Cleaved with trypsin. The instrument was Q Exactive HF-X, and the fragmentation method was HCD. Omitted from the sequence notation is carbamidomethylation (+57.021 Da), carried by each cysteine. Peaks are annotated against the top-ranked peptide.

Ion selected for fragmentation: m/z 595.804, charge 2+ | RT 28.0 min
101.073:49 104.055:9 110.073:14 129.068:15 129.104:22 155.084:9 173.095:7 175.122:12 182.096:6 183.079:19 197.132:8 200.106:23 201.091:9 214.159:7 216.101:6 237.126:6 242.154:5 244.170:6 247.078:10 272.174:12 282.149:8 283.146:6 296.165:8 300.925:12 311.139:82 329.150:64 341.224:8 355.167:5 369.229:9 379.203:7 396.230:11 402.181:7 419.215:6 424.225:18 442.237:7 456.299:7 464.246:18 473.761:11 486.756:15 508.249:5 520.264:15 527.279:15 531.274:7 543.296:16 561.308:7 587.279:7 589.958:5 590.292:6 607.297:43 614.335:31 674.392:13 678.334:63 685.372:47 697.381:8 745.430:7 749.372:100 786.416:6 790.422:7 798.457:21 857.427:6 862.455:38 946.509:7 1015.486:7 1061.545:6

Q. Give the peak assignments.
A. 175.122 (y1 +R) | 272.174 (y2 +P) | 419.215 (y3 +M(ox)) | 520.264 (y4 +T) | 607.297 (y5 +S) | 678.334 (y6 +A) | 749.372 (y7 +A) | 862.455 (y8 +I) | 1061.545 (y10 +AQ) | 531.274 (y10++) | 201.091 (b2 +EA) | 329.150 (b3 +Q) | 442.237 (b4 +I) | 402.181 (y3-NH3) | 543.296 (y5-CH4SO) | 614.335 (y6-CH4SO) | 685.372 (y7-CH4SO) | 798.457 (y8-CH4SO) | 486.756 (y9-H2O++) | 183.079 (b2-H2O) | 311.139 (b3-H2O) | 424.225 (b4-H2O) | 173.095 (a2) | 200.106 (AQ internal) | 214.159 (QI-CO internal) | 242.154 (QI internal) | 101.073 (imm(Q)) | 104.055 (imm(M))

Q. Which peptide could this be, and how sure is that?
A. EAQIAASTM(ox)PR
Certainty: 0.99

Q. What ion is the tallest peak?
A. At m/z 749.372: y7, corresponding to the last 7 residues (AASTMPR), charge 1+.

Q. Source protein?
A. Glutamate--tRNA ligase (gltX, A0A1D2LJ95, Brochothrix thermosphacta), residues 123 to 133.

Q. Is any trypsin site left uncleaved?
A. The peptide contains none.